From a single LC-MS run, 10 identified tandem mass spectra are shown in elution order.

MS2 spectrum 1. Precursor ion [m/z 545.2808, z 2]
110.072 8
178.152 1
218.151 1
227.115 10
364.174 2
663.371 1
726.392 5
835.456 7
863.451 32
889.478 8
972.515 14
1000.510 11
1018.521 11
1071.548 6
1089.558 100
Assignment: AEQRLQHHA - near certain
Calculated monoisotopic mass: 1088.5475 Da | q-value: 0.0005 | Protein match: Triple functional domain protein (TRIO, O75962) | Taxon: Homo sapiens
Assigned peaks: 110.07 = H immonium | 227.12 = y2 | 364.17 = y3 | 726.39 = b6 | 835.46 = a7 | 863.45 = b7 | 889.48 = y7 | 972.52 = a8 | 1000.51 = b8 | 1018.52 = y8 | 1089.56 = prec

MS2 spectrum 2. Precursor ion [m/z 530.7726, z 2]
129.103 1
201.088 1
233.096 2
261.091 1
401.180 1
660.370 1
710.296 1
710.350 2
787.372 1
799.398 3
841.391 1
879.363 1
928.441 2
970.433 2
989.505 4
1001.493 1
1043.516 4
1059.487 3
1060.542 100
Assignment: REDTERIAA - very likely
Calculated monoisotopic mass: 1059.5309 Da | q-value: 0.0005 | Protein match: ATP-dependent DNA helicase Q4 (RECQL4, O94761) | Taxon: Homo sapiens
Assigned peaks: 401.18 = b3 | 660.37 = y6 | 787.37 = b6 | 1060.54 = prec
Likely also present: MESDKHLEA (2+, m/z 530.24): 261.09 = b2 | 799.40 = y7 | 841.39 = b7 | 928.44 = y8 | 970.43 = b8

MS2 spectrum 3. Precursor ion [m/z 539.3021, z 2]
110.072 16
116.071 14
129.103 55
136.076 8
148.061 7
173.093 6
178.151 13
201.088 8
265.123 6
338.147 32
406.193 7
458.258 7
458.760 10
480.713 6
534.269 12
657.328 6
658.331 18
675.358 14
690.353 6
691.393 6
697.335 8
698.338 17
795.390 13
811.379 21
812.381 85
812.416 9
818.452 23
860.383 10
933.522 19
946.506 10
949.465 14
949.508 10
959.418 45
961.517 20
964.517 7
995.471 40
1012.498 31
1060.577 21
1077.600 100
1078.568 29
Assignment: KMSEITKQL - very likely
Calculated monoisotopic mass: 1076.5900 Da | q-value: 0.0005 | Protein match: Unconventional myosin-Vc (MYO5C, Q9NQX4) | Taxon: Homo sapiens
Assigned peaks: 690.35 = b6 | 818.45 = b7 | 946.51 = b8 | 949.51 = y8 | 1077.60 = prec
Likely also present: AEHPVYNM[+15.9949]V (2+, m/z 538.25): 201.09 = b2 | 265.12 = y2 | 338.15 = b3 | 534.27 = b5 | 697.34 = b6 | 811.38 = b7

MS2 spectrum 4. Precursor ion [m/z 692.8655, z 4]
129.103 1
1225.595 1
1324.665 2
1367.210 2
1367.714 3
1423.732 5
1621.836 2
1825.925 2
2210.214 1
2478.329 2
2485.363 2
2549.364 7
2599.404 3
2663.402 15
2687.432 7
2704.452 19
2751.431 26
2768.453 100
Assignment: M[+15.9949]QYNRRFVNVVPTFGKKKGPNANS - very likely
Calculated monoisotopic mass: 2767.4340 Da | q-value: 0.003 | Protein match: Ubiquitin-like FUBI-ribosomal protein eS30 fusion protein (FAU, P62861) | Taxon: Homo sapiens
Assigned peaks: 1225.60 = b9 | 1324.67 = b10 | 1423.73 = b11 | 1621.84 = b13 | 1825.93 = b15 | 2210.21 = b18 | 2478.33 = b21 | 2485.36 = b22-CH4SO | 2549.36 = b22 | 2599.40 = b23-CH4SO | 2663.40 = b23 | 2768.45 = prec

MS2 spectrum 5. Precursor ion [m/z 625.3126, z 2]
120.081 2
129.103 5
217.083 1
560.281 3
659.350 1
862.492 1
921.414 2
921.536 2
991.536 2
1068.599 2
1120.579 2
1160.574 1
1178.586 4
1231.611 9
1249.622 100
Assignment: EEEEFRRLAA - very likely
Calculated monoisotopic mass: 1248.6099 Da | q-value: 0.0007 | Protein match: DNA replication licensing factor MCM5 (MCM5, P33992) | Taxon: Homo sapiens
Assigned peaks: 120.08 = F immonium | 862.49 = y7 | 991.54 = y8 | 1120.58 = y9 | 1160.57 = b9 | 1249.62 = prec

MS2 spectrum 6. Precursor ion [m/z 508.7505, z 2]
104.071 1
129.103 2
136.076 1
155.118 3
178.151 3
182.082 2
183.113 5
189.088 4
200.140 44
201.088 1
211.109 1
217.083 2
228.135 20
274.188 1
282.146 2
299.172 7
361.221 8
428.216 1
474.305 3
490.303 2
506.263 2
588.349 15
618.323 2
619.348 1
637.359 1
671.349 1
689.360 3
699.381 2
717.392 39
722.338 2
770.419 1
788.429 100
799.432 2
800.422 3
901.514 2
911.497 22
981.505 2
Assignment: SEYVKDIY - very likely
Calculated monoisotopic mass: 1015.4862 Da | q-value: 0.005 | Protein match: G2/mitotic-specific cyclin-B1 (CCNB1, P14635) | Taxon: Homo sapiens
Assigned peaks: 136.08 = Y immonium | 182.08 = y1 | 189.09 = a2 | 217.08 = b2 | 619.35 = y5-H2O | 637.36 = y5 | 722.34 = b6 | 800.42 = y6
Likely also present: NLAENISRV (2+, m/z 508.28): 228.14 = b2 | 274.19 = y2 | 299.17 = b3 | 361.22 = y3 | 428.22 = b4 | 474.31 = y4 | 588.35 = y5 | 717.39 = y6 | 788.43 = y7 | 901.51 = y8

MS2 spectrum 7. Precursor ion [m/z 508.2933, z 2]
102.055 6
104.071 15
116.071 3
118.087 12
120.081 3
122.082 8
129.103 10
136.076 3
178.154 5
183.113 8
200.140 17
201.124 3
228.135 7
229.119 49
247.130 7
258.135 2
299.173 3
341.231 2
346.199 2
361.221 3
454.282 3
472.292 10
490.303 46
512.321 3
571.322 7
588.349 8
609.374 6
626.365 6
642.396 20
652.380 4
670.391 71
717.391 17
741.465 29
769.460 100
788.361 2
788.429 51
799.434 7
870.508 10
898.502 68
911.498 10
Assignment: ALRETVVEV - near certain
Calculated monoisotopic mass: 1014.5710 Da | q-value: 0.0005 | Protein match: Transitional endoplasmic reticulum ATPase (VCP, P55072) | Taxon: Homo sapiens
Assigned peaks: 102.06 = E immonium | 118.09 = y1 | 183.11 = int TV-H2O | 201.12 = int TV | 229.12 = y2-H2O | 247.13 = y2 | 341.23 = b3 | 346.20 = y3 | 571.32 = b5 | 642.40 = a6 | 652.38 = b6-H2O | 670.39 = b6 | 741.47 = a7 | 769.46 = b7 | 870.51 = a8 | 898.50 = b8
Likely also present: NLAENISRV (2+, m/z 508.28): 228.14 = b2 | 299.17 = b3 | 361.22 = y3 | 588.35 = y5 | 717.39 = y6 | 788.43 = y7

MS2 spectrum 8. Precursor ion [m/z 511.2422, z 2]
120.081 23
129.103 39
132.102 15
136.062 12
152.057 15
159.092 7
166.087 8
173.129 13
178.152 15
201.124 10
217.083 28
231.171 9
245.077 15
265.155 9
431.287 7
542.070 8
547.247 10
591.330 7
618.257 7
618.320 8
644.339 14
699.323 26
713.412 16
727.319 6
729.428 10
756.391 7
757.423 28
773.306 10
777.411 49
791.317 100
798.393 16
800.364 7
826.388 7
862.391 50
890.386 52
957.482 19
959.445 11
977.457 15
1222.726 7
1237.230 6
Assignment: DEWRGM[+15.9949]VL - near certain
Calculated monoisotopic mass: 1020.4699 Da | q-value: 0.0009
Assigned peaks: 132.10 = y1 | 159.09 = W immonium | 217.08 = a2 | 231.17 = y2 | 245.08 = b2 | 547.25 = int WRGM[+15.9949] | 591.33 = y5 | 713.41 = y6-CH4SO | 727.32 = b6-CH4SO | 773.31 = b6-H2O | 777.41 = y6 | 791.32 = b6 | 826.39 = b7-CH4SO | 862.39 = a7 | 890.39 = b7

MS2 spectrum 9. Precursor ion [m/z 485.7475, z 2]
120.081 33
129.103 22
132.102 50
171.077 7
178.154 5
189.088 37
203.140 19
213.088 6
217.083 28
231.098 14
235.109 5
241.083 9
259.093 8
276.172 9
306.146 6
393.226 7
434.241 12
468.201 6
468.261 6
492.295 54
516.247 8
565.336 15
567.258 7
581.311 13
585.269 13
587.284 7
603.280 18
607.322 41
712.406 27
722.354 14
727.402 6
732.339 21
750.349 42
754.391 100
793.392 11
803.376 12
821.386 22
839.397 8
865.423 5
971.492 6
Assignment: EEFKSFAL - near certain
Calculated monoisotopic mass: 969.4807 Da | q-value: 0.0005 | Protein match: Lysophosphatidylcholine acyltransferase 2 (LPCAT2, Q7L5N7) | Taxon: Homo sapiens
Assigned peaks: 120.08 = F immonium | 132.10 = y1 | 203.14 = y2 | 231.10 = a2 | 241.08 = b2-H2O | 259.09 = b2 | 306.15 = int SFA | 434.24 = int KSFA | 516.25 = b4-H2O | 565.34 = y5 | 603.28 = b5-H2O | 712.41 = y6 | 750.35 = b6-H2O | 821.39 = b7-H2O | 839.40 = b7
Likely also present: SEFDVRAF (2+, m/z 485.73): 217.08 = b2 | 393.23 = y3 | 492.30 = y4 | 607.32 = y5 | 754.39 = y6

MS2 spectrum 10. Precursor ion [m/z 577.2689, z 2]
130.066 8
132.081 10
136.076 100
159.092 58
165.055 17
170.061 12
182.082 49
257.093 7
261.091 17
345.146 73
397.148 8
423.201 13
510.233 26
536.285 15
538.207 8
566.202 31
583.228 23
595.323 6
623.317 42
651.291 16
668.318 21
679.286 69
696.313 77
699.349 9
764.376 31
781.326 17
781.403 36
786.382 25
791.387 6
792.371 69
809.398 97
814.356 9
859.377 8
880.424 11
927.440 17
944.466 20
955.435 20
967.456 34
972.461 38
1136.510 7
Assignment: WSDGHLIYY - near certain
Calculated monoisotopic mass: 1152.5240 Da | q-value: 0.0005 | Protein match: Pleckstrin homology domain-containing family B member 2 (PLEKHB2, Q96CS7) | Taxon: Homo sapiens
Assigned peaks: 136.08 = Y immonium | 159.09 = W immonium | 182.08 = y1 | 345.15 = y2 | 397.15 = int SDGH | 423.20 = int DGHL | 583.23 = b5 | 668.32 = a6 | 696.31 = b6 | 781.40 = a7 | 791.39 = b7-H2O | 809.40 = b7 | 880.42 = y7 | 944.47 = a8 | 967.46 = y8 | 972.46 = b8

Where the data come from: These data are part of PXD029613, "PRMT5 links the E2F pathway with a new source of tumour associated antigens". The biological material was derived from Homo sapiens. HLA class I complexes immunoprecipitated with W6/32 antibody, eluted with acetic acid, peptides separated on ProSwift RP-1S into two pooled fractions (even/odd), label-free, Orbitrap Fusion Lumos. Conditions of this sample: strain: HCT116; material: colon cancer cells. The analysis was done without digesting the sample with a protease. The measurements were made on Orbitrap Fusion Lumos.